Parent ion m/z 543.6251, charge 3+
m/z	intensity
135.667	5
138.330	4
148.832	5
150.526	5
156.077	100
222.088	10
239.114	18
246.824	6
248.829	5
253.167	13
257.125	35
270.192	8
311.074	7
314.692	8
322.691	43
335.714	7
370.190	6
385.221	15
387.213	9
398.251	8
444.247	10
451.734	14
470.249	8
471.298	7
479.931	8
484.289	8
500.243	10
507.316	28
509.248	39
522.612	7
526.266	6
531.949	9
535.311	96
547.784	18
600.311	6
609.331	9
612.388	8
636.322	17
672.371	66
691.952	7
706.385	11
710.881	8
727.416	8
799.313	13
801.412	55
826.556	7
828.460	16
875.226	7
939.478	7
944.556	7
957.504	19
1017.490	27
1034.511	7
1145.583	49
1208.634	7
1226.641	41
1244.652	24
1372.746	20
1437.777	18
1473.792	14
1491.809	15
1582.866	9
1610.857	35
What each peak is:
| m/z | ion |
|---|---|
| 156.077 | y1+ +H |
| 257.125 | y2+ +T |
| 385.221 | y3+ +K |
| 484.289 | y4+ +V |
| 612.388 | y5+ +K |
| 727.416 | y6+ +D |
| 828.460 | y7+ +T |
| 957.504 | y8+ +E |
| 547.784 | y9++ +H |
| 270.192 | b2+ +IR |
| 398.251 | b3+ +Q |
| 535.311 | b4+ +H |
| 672.371 | b5+ +H |
| 801.412 | b6+ +E |
| 451.734 | b7++ +T |
| 1017.490 | b8+ +D |
| 509.248 | b8++ |
| 1145.583 | b9+ +K |
| 1244.652 | b10+ +V |
| 1372.746 | b11+ +K |
| 1473.792 | b12+ +T |
| 239.114 | y2-H2O+ |
| 470.249 | y8-H2O++ |
| 253.167 | b2-NH3+ |
| 500.243 | b8-H2O++ |
| 1226.641 | b10-H2O+ |
| 507.316 | a4+ |
| 444.247 | int TDKV |
Peptide call: IRQHHETDKVKTH
Confidence in the match: 99%
Mods: none; Calculated mass: 1627.8543 Da; Matched intensity: 69%; Bond coverage: 11 of 12; Species: Caenorhabditis elegans; Specificity: one end was not made by the enzyme; Order not shown by the fragments: I1-R2

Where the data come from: This one is from Caenorhabditis elegans. enzyme=chymotrypsin.